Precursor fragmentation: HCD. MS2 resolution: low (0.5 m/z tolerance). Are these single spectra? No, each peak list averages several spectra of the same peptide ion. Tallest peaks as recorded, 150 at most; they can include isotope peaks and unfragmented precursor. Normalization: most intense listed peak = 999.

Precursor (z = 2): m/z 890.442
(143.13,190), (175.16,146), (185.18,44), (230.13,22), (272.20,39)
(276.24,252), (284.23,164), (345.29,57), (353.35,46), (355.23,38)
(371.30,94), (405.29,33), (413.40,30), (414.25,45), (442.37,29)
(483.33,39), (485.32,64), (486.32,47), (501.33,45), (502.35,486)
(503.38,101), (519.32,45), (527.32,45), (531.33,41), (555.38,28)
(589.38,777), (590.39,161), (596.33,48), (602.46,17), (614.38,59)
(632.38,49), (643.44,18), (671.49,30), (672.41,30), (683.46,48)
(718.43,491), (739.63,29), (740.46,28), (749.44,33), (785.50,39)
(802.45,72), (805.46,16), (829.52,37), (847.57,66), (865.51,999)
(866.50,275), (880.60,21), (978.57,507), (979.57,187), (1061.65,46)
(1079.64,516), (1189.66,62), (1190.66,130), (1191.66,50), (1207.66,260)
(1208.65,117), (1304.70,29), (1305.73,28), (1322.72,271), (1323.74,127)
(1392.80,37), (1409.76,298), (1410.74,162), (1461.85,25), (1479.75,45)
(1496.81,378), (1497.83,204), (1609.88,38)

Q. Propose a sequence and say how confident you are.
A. GLLSSDQTLFESPETR, 0.99

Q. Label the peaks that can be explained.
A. a2 = 143.13 | y1 = 175.16 | y2 = 276.24 | b3 = 284.23 | b4-H2O = 353.35 | b4 = 371.30 | y3 = 405.29 | y4-NH3 = 485.32 | y4 = 502.35 | y4 iso1 = 503.38 | y9-H2O 2+ = 531.33 | b6-H2O = 555.38 | y5 = 589.38 | y5 iso1 = 590.39 | b7-H2O = 683.46 | y6 = 718.43 | b8-NH3 = 785.50 | b8 = 802.45 | y7-H2O = 847.57 | y7 = 865.51 | y7 iso1 = 866.50 | y8 = 978.57 | y8 iso1 = 979.57 | y9-H2O = 1061.65 | y9 = 1079.64 | y10-H2O = 1189.66 | y10-NH3 = 1190.66 | b11 = 1191.66 | y10 = 1207.66 | y10 iso1 = 1208.65 | y11-H2O = 1304.70 | y11 = 1322.72 | y11 iso1 = 1323.74 | y12-NH3 = 1392.80 | y12 = 1409.76 | y12 iso1 = 1410.74 | y13-NH3 = 1479.75 | y13 = 1496.81 | y13 iso1 = 1497.83 | y14 = 1609.88

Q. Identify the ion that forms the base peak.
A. m/z 865.51 is labelled y7, which refers to the last 7 residues (FESPETR), charge 1+.

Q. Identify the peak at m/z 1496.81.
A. What appears at m/z 1496.81 is y13, namely the last 13 residues (SSDQTLFESPETR), charge 1+.